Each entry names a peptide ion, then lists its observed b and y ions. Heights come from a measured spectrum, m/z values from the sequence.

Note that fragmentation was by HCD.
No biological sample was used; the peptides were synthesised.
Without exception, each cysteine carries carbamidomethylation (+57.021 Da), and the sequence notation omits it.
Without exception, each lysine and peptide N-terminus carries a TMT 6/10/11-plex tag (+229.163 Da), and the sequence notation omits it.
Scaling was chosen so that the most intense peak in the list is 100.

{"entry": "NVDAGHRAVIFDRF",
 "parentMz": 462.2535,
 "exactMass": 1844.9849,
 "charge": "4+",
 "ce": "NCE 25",
 "mzs": [166.086, 292.645, 322.187, 327.181, 344.213, 349.187, 350.860, 383.882, 387.549, 406.556, 421.577, 430.235, 437.214, 443.282, 468.577, 490.267, 512.290, 525.786, 558.308, 575.320, 580.820, 584.283, 609.331, 629.346, 631.862, 644.849, 686.367, 697.367, 702.363],
 "intensities": [15.0, 13.0, 17.0, 9.0, 45.0, 12.0, 23.0, 47.0, 11.0, 11.0, 16.0, 58.0, 34.0, 70.0, 9.0, 7.0, 10.0, 13.0, 99.0, 83.0, 26.0, 100.0, 86.0, 8.0, 26.0, 94.0, 7.0, 26.0, 31.0],
 "assignment": ["y1", "y4++", "y2", "b7+++", "b1", "y5++", "b8+++", "b9+++", "y9+++", "y10+++", "b10+++", "y11+++", "y3", "b2", "y12+++", "b7++", "y8++", "b8++", "b3", "b9++", "y9++", "y4", "y10++", "b4", "b10++", "y11++", "b5", "y5", "y12++"]}

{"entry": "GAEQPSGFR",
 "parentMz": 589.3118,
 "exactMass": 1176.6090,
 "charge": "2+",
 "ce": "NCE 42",
 "mzs": [175.119, 287.192, 322.187, 358.229, 379.209, 466.241, 487.271, 563.294, 615.330, 691.352, 799.415, 820.395, 856.436, 891.432],
 "intensities": [86.0, 17.0, 4.0, 31.0, 8.0, 3.0, 78.0, 34.0, 100.0, 35.0, 11.0, 7.0, 20.0, 8.0],
 "assignment": ["y1", "b1", "y2", "b2", "y3", "y4", "b3", "y5", "b4", "y6", "b6", "y7", "b7", "y8"]}

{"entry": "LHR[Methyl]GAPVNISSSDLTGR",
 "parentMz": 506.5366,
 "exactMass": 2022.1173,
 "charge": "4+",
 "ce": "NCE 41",
 "mzs": [175.119, 232.140, 260.168, 325.719, 333.188, 343.254, 354.229, 389.748, 438.274, 446.272, 480.313, 487.809, 544.830, 561.299, 601.372, 644.888, 648.331, 735.363, 778.489, 822.395, 935.479, 1088.653],
 "intensities": [8.0, 5.0, 6.0, 1.0, 12.0, 3.0, 2.0, 39.0, 13.0, 24.0, 3.0, 34.0, 100.0, 10.0, 2.0, 1.0, 11.0, 16.0, 2.0, 12.0, 1.0, 2.0],
 "assignment": ["y1", "y2", "b5+++", "b3++", "y3", "b1", "b4++", "b5++", "b6++", "y4", "b2", "b7++", "b8++", "y5", "b9++", "b10++", "y6", "y7", "b5", "y8", "y9", "b8"]}

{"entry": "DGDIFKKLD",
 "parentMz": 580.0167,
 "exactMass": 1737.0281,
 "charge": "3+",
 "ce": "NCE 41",
 "mzs": [345.197, 402.219, 481.326, 517.246, 554.860, 567.832, 604.387, 611.402, 630.330, 668.916, 697.426, 777.398, 961.645, 1108.713],
 "intensities": [39.0, 7.0, 6.0, 100.0, 11.0, 13.0, 19.0, 42.0, 18.0, 15.0, 32.0, 11.0, 3.0, 2.0],
 "assignment": ["b1", "b2", "y4++", "b3", "y5++", "b6++", "y3", "y6++", "b4", "y7++", "y8++", "b5", "y4", "y5"]}

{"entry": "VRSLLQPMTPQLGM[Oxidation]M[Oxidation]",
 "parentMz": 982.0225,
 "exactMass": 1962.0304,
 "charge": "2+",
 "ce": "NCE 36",
 "mzs": [166.053, 313.089, 329.239, 370.110, 483.194, 485.340, 512.329, 577.849, 628.373, 685.456, 708.305, 740.929, 797.471, 798.540, 926.598, 1154.692, 1255.739, 1480.851],
 "intensities": [91.6, 42.1, 25.3, 26.3, 30.5, 13.7, 30.5, 33.7, 43.2, 13.7, 27.4, 56.8, 11.6, 29.5, 100.0, 20.0, 23.2, 10.5],
 "assignment": ["y1", "y2", "b1", "y3", "y4", "b2", "b7++", "b8++", "b9++", "b4", "y6", "b11++", "b12++", "b5", "b6", "b8", "b9", "b11"]}